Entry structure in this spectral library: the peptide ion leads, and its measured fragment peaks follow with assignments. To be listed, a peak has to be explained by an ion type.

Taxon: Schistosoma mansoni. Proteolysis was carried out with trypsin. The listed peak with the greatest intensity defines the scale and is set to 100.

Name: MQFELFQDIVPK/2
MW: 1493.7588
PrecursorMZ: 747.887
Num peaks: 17
104.052 100 imm. M
120.081 79 imm. F
129.102 91 y1-H2O
130.086 12 y1-NH3
147.113 38 y1
226.155 11 y2-H2O
243.080 32 b2-NH3
244.165 84 y2
260.106 54 b2
343.234 8 y3
357.176 14 int QDI
390.204 12 int FEL
391.161 18 int FQD
407.176 11 b3
504.246 12 int LFQD
846.471 15 y7
1088.608 12 y9
Confidence: 0.99